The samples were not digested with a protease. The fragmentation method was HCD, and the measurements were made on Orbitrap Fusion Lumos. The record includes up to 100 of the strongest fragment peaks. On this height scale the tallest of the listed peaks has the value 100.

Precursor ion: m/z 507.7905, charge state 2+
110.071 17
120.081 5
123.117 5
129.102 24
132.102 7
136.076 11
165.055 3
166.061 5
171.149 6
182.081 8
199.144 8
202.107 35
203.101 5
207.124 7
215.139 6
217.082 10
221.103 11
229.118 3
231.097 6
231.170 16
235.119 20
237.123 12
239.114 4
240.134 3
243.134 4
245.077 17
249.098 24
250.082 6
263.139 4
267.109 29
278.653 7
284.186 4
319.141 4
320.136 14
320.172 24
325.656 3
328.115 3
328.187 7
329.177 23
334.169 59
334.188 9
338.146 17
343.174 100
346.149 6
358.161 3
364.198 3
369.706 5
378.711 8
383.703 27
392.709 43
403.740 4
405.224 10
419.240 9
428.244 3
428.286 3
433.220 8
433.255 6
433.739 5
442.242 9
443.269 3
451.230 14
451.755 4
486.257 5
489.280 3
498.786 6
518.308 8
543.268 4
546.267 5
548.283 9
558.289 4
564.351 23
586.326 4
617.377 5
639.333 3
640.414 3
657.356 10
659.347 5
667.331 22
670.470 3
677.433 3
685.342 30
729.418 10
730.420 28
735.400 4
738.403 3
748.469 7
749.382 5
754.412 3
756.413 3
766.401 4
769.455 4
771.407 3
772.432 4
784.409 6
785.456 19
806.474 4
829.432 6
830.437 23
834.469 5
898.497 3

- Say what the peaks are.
    110.07 imm. H
  132.10 y1
  171.15 int VV-CO
  199.14 int VV
  207.12 int PH-CO
  231.17 y2
  235.12 int PH
  239.11 a2
  249.10 b2-H2O
  267.11 b2
  320.14 b3-H2O
  334.17 b6-H2O 2+
  334.19 int PHV
  338.15 b3
  343.17 b6 2+
  383.70 b7-H2O 2+
  392.71 b7 2+
  419.24 int HAIP
  433.22 b4-H2O
  433.26 int PHVV
  442.24 b8 2+
  443.27 y8 2+
  451.23 b4
  498.79 prec-H2O 2+
  548.28 b5
  564.35 y5
  667.33 b6-H2O
  677.43 y6
  685.34 b6
  748.47 y7
  756.41 a7
  766.40 b7-H2O
  784.41 b7

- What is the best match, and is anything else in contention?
  EHAIPHVVL, 0.99